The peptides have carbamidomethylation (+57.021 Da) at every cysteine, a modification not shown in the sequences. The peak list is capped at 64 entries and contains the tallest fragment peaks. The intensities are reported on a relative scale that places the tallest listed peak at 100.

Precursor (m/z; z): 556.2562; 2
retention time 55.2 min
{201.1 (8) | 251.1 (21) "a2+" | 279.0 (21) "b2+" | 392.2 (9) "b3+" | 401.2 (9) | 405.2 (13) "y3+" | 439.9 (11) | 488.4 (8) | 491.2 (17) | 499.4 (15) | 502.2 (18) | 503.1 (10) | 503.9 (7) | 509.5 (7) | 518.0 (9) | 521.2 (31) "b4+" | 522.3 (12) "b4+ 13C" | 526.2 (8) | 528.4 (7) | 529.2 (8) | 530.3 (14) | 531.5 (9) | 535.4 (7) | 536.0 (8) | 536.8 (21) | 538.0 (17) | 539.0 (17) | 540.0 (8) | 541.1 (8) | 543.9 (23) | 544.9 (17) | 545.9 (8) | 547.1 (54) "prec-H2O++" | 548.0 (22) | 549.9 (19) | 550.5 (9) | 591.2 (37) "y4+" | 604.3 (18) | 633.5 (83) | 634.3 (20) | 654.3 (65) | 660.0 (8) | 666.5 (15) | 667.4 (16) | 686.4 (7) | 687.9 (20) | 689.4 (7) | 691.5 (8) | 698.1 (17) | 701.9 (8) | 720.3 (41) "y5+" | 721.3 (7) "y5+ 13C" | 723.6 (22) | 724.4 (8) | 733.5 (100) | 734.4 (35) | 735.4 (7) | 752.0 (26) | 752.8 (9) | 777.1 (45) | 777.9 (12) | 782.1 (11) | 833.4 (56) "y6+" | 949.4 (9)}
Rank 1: DYLEWTER
Confidence: very strong
Runners-up: nothing close
Precursor mass error: -0.3 ppm | Backbone bonds with an ion: 4 of 7 | Order not shown by the fragments: D1-Y2, T6-R8

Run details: Protease used: trypsin. The peptide ions were fragmented by CID. The fragment scans are low resolution (about ±0.5 m/z).